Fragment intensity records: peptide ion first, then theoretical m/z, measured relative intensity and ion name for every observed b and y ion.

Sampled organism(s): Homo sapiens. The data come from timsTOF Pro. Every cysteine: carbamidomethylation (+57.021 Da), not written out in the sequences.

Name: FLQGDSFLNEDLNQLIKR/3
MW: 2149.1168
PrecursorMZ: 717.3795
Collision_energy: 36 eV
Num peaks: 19
389.22 45 b3
416.30 44 y3
442.79 43 y7^2
500.30 42 y8^2
529.38 35 y4
621.84 100 y10^2
648.30 21 b6
657.44 17 y5
678.39 59 y11^2
751.92 46 y12^2
771.48 33 y6
795.44 40 y13^2
852.95 54 y14^2
881.46 56 y15^2
884.57 50 y7
945.49 31 y16^2
999.59 28 y8
1128.64 33 y9
1242.68 53 y10

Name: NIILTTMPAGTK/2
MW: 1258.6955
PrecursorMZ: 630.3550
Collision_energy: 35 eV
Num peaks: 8
341.22 97 b3
376.22 77 y4
473.27 84 y5
604.31 30 y6
705.36 52 y7
806.41 100 y8
919.49 76 y9
1032.58 100 y10

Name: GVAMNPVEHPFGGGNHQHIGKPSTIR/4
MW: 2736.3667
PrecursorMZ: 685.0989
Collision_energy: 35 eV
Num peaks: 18
504.80 14 y9^2
568.83 61 y10^2
573.34 43 y5
637.36 73 y11^2
669.34 7 b7
701.43 37 y6
758.45 31 y7
779.91 15 y15^2
798.38 44 b8
871.54 67 y8
901.97 57 y17^2
970.50 61 y18^2
1008.59 32 y9
1035.02 100 y19^2
1084.56 45 y20^2
1133.09 52 y21^2
1136.65 7 y10
1601.73 7 b16

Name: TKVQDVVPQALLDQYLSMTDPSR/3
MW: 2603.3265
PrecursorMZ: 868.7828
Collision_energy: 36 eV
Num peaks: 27
359.20 59 y3
457.28 71 b4
474.23 72 y4
533.80 82 b10^2
572.30 55 b5
575.28 53 y5
590.34 96 b11^2
646.88 100 b12^2
671.37 40 b6
704.40 81 b13^2
706.32 63 y6
713.34 9 y12^2
768.43 49 b14^2
769.88 64 y13^2
770.44 81 b7
793.35 53 y7
849.96 47 b15^2
906.43 84 y8
906.50 90 b16^2
917.95 55 y16^2
1015.53 84 b18^2
1066.59 73 b10
1069.50 67 y9
1123.57 62 b20^2
1179.67 42 b11
1197.56 41 y10
1312.58 36 y11